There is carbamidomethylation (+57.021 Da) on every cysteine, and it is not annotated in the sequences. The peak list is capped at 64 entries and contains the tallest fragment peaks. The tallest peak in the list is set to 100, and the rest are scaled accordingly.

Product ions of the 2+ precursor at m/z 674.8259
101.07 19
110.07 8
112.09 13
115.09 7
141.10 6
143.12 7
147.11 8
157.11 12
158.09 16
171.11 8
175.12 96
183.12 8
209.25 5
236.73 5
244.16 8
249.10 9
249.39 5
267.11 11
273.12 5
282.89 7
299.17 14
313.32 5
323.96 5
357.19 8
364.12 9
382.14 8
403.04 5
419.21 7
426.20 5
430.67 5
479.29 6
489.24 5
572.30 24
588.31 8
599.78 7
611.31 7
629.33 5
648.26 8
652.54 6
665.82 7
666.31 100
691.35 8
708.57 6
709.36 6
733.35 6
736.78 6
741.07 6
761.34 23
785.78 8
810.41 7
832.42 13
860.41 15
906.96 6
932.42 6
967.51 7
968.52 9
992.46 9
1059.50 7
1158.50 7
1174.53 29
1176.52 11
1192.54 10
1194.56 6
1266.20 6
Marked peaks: 101.07 -> imm Q; 112.09 -> imm R-17; 157.11 -> y1-18; 158.09 -> y1-17; 175.12 -> y1; 273.12 -> y2-17; 299.17 -> internal VQA; 357.19 -> b3; 489.24 -> y4; 588.31 -> y5; 648.26 -> b5; 665.82 -> prec-18^2+; 666.31 -> prec-17^2+; 733.35 -> a6; 761.34 -> b6; 860.41 -> b7; 992.46 -> y8; 1059.50 -> b9; 1174.53 -> b10; 1192.54 -> y10
Hits: {"RAECMLVQADR": "confident, 99%"}
Mods: only the fixed ones
Chemical formula: C53H93N19O18S2
Monoisotopic mass: 1347.6387 Da
Precursor error: -1.1 ppm
Explained intensity: 56%
Bond coverage: 7 of 10
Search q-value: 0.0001
Species: Sparus aurata

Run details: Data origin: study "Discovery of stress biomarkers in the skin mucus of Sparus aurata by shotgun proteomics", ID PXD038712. Sample species: Sparus aurata. Recorded for this sample: material: skin mucus; treatment: hypoxia. Enzyme used for proteolysis: trypsin. Data were collected on Q Exactive.